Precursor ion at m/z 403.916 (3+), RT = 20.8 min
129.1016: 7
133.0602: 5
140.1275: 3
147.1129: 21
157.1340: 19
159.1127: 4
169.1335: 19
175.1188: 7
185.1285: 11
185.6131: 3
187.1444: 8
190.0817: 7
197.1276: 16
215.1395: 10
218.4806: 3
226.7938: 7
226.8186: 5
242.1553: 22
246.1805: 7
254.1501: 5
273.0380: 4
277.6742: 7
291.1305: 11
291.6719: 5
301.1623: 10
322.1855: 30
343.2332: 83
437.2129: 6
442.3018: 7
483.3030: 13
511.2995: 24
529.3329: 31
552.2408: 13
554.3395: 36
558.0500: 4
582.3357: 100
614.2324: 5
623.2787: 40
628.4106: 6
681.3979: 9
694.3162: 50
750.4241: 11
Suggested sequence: SGRPLAVSVPVK
Certainty: very strong, 99%
Not ruled out: nothing close
Molecular formula: C54H96N16O15
Cleavages seen: 8 of 11
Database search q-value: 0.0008
Neutral mass: 1208.726 Da
Residues the ladder does not order: S1-R3, P4-L5
Interpreted peaks:
mz,ion
129.1016,y1-H2O
147.1129,y1
157.1340,LA-CO internal
169.1335,VP-CO internal
185.1285,LA internal
197.1276,VP internal
246.1805,y2
291.6719,b6 2+
301.1623,b3
343.2332,y3
442.3018,y4
483.3030,a5
511.2995,b5
529.3329,y5
554.3395,a6
582.3357,b6
628.4106,y6
681.3979,b7
750.4241,b8-H2O

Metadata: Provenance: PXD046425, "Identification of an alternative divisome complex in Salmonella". Species sampled: Salmonella enterica subsp. enterica serovar Typhimurium str. SL1344. Sample details: strain: SL1344; material: membrane protein pull-down; genotype: deletion of PBP3SAL; medium: LB pH 4.6; time: mid-exponential phase; extract: NP-40 solubilised membrane proteins. Digestion was done with trypsin. Data were collected on Orbitrap Exploris 240.